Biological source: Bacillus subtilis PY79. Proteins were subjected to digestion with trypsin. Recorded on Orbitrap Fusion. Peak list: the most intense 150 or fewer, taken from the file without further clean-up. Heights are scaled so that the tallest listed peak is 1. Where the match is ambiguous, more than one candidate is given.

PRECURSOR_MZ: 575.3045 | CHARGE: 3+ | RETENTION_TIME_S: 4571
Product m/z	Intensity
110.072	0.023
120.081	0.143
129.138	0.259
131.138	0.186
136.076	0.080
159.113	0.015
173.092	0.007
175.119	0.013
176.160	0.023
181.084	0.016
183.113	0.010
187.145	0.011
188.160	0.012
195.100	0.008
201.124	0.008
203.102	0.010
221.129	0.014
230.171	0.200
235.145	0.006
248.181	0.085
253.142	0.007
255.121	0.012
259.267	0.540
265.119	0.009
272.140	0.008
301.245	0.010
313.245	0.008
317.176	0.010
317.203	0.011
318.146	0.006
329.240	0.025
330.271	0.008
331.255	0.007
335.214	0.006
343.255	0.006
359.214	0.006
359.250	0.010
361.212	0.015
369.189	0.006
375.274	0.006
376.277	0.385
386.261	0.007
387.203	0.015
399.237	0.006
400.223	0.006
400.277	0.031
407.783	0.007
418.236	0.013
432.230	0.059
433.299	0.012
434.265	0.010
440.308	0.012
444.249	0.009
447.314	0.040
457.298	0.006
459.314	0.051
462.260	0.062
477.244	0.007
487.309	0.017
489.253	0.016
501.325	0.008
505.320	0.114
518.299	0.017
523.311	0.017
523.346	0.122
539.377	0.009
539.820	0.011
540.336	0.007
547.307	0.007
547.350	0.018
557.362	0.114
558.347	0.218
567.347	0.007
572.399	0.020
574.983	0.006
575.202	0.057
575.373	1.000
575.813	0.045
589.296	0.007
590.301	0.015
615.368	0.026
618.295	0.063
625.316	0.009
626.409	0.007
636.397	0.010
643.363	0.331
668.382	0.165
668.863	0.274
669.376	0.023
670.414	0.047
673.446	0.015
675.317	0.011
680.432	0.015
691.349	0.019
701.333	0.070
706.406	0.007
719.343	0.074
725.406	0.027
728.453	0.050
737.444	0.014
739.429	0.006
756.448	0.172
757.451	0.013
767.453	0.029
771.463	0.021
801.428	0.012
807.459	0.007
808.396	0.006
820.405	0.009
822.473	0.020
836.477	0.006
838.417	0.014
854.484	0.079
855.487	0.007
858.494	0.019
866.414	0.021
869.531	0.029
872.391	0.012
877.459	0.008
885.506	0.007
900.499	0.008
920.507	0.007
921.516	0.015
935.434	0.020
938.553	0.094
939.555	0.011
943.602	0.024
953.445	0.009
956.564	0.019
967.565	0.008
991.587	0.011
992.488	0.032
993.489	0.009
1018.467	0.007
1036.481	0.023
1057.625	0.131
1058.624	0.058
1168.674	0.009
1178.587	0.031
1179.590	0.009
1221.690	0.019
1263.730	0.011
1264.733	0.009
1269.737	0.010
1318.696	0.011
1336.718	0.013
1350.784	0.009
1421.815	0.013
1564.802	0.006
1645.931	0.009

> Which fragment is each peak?
376.28 y1 +K[TMT6plex]; 523.35 y2 +F; 670.41 y3 +F; 771.46 y4 +T; 858.49 y5 +S; 317.20 b1 +[TMT6plex]-S; 432.23 b2 +D; 489.25 b3 +G; 618.30 b4 +E; 719.34 b5 +T; 866.41 b6 +F; 953.45 b7 +S; 359.25 y1-17; 701.33 b5-18; 935.43 b7-18; 1036.48 b8-18; 590.30 a4; 691.35 a5; 838.42 a6; 120.08 immonium F; 230.17 cleaved tag; 129.14 reporter; 131.14 reporter

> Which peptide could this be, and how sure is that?
[TMT6plex]-SDGETFSTFFK[TMT6plex]
Reliability: secure
Other possibilities: none

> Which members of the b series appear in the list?
b1, b2, b3, b4, b5, b6 and b7.

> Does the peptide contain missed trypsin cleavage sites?
No missed cleavages.

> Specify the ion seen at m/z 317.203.
m/z 317.203 is assigned as b1, that is, the first residue (S), charge 1+.

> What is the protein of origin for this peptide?
Glutamate-1-semialdehyde 2,1-aminomutase 2 (gsaB, P71084), residues 375 to 385.